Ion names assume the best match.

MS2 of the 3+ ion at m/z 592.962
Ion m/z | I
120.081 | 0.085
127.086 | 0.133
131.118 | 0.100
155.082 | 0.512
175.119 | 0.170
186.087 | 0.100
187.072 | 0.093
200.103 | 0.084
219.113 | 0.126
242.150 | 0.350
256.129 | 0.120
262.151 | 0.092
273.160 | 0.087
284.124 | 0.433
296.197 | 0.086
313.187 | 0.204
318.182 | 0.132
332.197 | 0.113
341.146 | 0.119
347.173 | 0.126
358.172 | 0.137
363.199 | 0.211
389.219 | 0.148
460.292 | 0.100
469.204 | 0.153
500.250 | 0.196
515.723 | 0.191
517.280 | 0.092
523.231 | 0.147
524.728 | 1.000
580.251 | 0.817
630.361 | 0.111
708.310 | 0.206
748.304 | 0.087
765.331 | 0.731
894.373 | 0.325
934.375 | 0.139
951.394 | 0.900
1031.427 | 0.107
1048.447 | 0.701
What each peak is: 120.081 (Imm-F) | 127.086 (internal PG-CO) | 155.082 (internal PG) | 175.119 (y1) | 186.087 (internal GQ) | 187.072 (internal GE) | 200.103 (internal QA) | 219.113 (internal AF) | 242.150 (b2) | 262.151 (y2) | 284.124 (internal PGE) | 313.187 (b3) | 318.182 (internal FLG) | 332.197 (internal AFL) | 341.146 (internal PGEG) | 347.173 (internal QAF) | 363.199 (y3) | 389.219 (internal AFLG) | 469.204 (internal PGEGQ) | 515.723 (y10-H2O^2) | 523.231 (y4) | 524.728 (y10^2) | 580.251 (y5) | 630.361 (b6) | 708.310 (y6) | 748.304 (y7-NH3) | 765.331 (y7) | 894.373 (y8) | 934.375 (y9-NH3) | 951.394 (y9) | 1031.427 (y10-NH3) | 1048.447 (y10)
Call: LQAFLGVPGEGQGC[Carbamidomethyl]TSR (high)
Bonds covered: 13 of 16
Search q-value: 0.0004
Precursor neutral mass: 1775.864 Da
Residues the ladder does not order: L1-Q2, F4-G6

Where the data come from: The peptides come from proteins digested with trypsin. Instrument = Q Exactive.